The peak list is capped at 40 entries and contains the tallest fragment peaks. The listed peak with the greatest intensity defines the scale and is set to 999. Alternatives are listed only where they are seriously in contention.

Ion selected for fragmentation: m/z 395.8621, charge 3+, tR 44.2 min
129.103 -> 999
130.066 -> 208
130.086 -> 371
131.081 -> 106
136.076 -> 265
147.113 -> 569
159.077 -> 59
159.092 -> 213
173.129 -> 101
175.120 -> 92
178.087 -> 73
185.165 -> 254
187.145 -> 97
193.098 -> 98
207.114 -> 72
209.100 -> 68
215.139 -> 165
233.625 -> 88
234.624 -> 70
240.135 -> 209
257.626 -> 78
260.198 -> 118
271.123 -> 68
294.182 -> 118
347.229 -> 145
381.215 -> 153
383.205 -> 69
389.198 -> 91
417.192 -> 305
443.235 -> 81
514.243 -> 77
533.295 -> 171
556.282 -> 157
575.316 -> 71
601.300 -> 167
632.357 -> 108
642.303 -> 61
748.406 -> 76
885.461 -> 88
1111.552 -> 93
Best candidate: MREPAGYSFK
ID confidence: 99%
Next best: -
Modified residues: none
Molecular formula: C53H80N14O15S
Calculated monoisotopic mass: 1184.5648 Da
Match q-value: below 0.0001
Neutral mass: 1184.564 Da
Annotation: {"129.103": "y1-H2O", "130.086": "y1-NH3", "136.076": "immonium Y", "147.113": "y1", "209.100": "b3^2", "257.626": "b4^2", "271.123": "b2-NH3", "294.182": "y2", "381.215": "y3", "383.205": "internal REP", "389.198": "a3", "417.192": "b3", "514.243": "b4", "601.300": "y5", "642.303": "b6"}
Apparently also in the isolation window: VIEKPEHNTWSIK [z=4] - y2 260.198, y3 347.229, y6 748.406, y7 885.461, y9 1111.552

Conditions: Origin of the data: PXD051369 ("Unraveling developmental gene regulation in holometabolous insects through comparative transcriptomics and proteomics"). organism=Bombyx mori. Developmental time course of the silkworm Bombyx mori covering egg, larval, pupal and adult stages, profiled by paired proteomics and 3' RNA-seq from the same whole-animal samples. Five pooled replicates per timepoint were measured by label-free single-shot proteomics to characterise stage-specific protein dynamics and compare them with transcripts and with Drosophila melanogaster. Digested with trypsin. Instrument: Orbitrap Exploris 480; fragmentation: HCD.